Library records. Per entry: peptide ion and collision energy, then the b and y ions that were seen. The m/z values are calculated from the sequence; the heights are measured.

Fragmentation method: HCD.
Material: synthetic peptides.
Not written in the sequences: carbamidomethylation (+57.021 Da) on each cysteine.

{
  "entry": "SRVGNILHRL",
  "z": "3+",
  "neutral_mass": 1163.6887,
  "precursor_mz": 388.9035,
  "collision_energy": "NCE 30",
  "peaks": [[425.262, 100, "y3"], [514.273, 98, "b5"], [538.346, 49, "y4"], [627.357, 28, "b6"], [213.135, 11, "y3^2"], [400.230, 10, "b4"], [288.203, 8, "y2"], [244.140, 6, "b2"], [269.677, 6, "y4^2"], [383.240, 3, "y6^2"], [651.430, 3, "y5"], [132.102, 2, "y1"], [257.640, 2, "b5^2"], [343.209, 2, "b3"], [740.441, 2, "b7"]]
}

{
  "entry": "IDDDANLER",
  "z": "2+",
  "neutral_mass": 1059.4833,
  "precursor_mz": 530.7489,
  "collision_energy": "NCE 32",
  "peaks": [[947.406, 100, "y8"], [832.380, 77, "y7"], [531.289, 47, "y4"], [602.326, 31, "y5"], [229.118, 26, "b2"], [717.353, 24, "y6"], [175.119, 19, "y1"], [304.162, 7, "y2"], [417.246, 7, "y3"], [344.145, 4, "b3"], [459.172, 2, "b4"]]
}

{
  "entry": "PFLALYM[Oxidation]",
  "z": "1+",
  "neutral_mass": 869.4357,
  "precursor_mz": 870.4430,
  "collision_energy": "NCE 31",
  "peaks": [[429.250, 100, "b4"], [358.213, 69, "b3"], [245.128, 49, "b2"], [329.117, 38, "y2"], [542.334, 31, "b5"], [166.053, 15, "y1"], [442.201, 10, "y3"], [705.397, 8, "b6"], [513.238, 7, "y4"], [626.322, 2, "y5"]]
}

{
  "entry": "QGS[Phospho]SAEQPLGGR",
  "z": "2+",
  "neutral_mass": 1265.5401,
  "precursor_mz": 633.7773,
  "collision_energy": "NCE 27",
  "peaks": [[499.299, 100, "y5"], [627.357, 33, "y6"], [756.400, 27, "y7"], [289.162, 26, "y3"], [914.469, 12, "y9"], [175.119, 8, "y1"], [827.437, 8, "y8"], [402.246, 6, "y4"], [232.140, 4, "y2"], [640.197, 4, "b6"], [186.087, 3, "b2"], [511.155, 2, "b5"]]
}

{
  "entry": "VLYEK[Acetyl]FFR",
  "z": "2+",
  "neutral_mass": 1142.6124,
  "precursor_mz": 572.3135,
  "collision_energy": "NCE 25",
  "peaks": [[931.467, 100, "y6"], [466.237, 54, "y6^2"], [213.160, 35, "b2"], [768.404, 24, "y5"], [639.361, 14, "y4"], [522.779, 11, "y7^2"], [1044.551, 10, "y7"], [469.256, 9, "y3"], [322.187, 5, "y2"], [175.119, 4, "y1"], [376.223, 4, "b3"], [505.266, 2, "b4"], [822.440, 2, "b6"], [675.371, 1, "b5"]]
}

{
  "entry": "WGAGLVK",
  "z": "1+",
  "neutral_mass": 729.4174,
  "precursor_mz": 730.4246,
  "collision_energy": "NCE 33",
  "peaks": [[485.251, 100, "b5"], [372.167, 65, "b4"], [584.319, 54, "b6"], [246.181, 52, "y2"], [416.287, 50, "y4"], [544.345, 46, "y6"], [487.324, 36, "y5"], [147.113, 29, "y1"], [244.108, 23, "b2"], [315.145, 22, "b3"], [359.265, 21, "y3"]]
}

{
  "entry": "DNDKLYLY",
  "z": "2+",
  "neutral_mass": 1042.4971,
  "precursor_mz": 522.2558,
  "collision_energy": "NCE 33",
  "peaks": [[182.081, 100, "y1"], [749.346, 48, "b6"], [586.283, 32, "b5"], [295.165, 20, "y2"], [473.199, 11, "b4"], [862.430, 10, "b7"], [230.077, 8, "b2"], [345.104, 7, "b3"]]
}

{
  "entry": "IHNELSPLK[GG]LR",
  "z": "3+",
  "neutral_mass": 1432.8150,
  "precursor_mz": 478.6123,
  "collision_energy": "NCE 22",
  "peaks": [[370.742, 100, "y5^2"], [740.478, 39, "y5"], [694.352, 31, "b6"], [530.341, 27, "y3"], [607.320, 18, "b5"], [347.680, 15, "b6^2"], [494.236, 14, "b4"], [414.259, 11, "y6^2"], [643.425, 11, "y4"], [288.203, 10, "y2"], [396.206, 9, "b7^2"], [827.510, 6, "y6"], [251.150, 5, "b2"], [304.164, 4, "b5^2"], [660.873, 4, "y10^2"], [573.817, 3, "b9^2"], [592.343, 3, "y9^2"], [175.119, 2, "y1"], [265.674, 2, "y3^2"], [904.489, 2, "b8"], [365.193, 1, "b3"]]
}

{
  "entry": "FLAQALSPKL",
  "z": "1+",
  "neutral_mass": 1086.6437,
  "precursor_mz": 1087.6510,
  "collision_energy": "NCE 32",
  "peaks": [[357.250, 100, "y3"], [444.282, 98, "y4"], [531.293, 70, "b5"], [731.409, 44, "b7"], [460.255, 37, "b4"], [628.403, 37, "y6"], [644.377, 32, "b6"], [557.366, 30, "y5"], [332.197, 28, "b3"], [827.499, 25, "y8"], [260.197, 23, "y2"], [261.160, 18, "b2"], [956.556, 15, "b9"]]
}